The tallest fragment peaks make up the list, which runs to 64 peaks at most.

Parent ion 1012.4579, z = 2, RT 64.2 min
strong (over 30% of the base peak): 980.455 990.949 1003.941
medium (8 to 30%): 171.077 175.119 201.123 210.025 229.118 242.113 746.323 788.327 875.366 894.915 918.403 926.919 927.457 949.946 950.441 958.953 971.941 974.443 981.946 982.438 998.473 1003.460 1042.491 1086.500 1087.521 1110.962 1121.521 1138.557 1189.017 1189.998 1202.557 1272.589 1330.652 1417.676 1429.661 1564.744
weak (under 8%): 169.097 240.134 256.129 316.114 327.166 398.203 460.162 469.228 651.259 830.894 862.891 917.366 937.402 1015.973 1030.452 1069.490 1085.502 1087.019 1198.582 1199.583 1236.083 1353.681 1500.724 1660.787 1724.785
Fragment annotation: 175.119 -> y1+ +R, 469.228 -> y3+ +FM(ox), 746.323 -> y5+ +NY, 875.366 -> y6+ +E, 974.443 -> y7+ +V, 1087.521 -> y8+ +I, 1202.557 -> y9+ +D, 1330.652 -> y10+ +K, 1417.676 -> y11+ +S, 1564.744 -> y12+ +F, 1724.785 -> y13+ +C(cam), 862.891 -> y13++, 926.919 -> y14++ +Q, 460.162 -> b3+ +(carb)-QQC(cam), 937.402 -> b7+, 1138.557 -> y9-CH4SO+, 1353.681 -> y11-CH4SO+, 1660.787 -> y13-CH4SO+, 830.894 -> y13-CH4SO++, 894.915 -> y14-CH4SO++, 918.403 -> y14-NH3++, 980.455 -> prec-CH4SO++, 1003.460 -> prec-H2O++, 1003.941 -> prec-NH3++
Best candidate: (carb)-QQC(cam)FSKDIVENYFM(ox)R (confidence 90%)
Formula: C87H130N24O28S2
Monoisotopic mass: 2022.8928 Da
Explained intensity: 43%
Protein match: Transcription intermediary factor 1-beta (TRIM28, Q13263)
Species: Homo sapiens

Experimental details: The sample was obtained from Homo sapiens. Recorded for this sample: strain: HEK293T; material: cells; genotype: FLAG-KAP1 overexpression. Proteolysis: trypsin. Note that the data were acquired on Q Exactive with HCD fragmentation.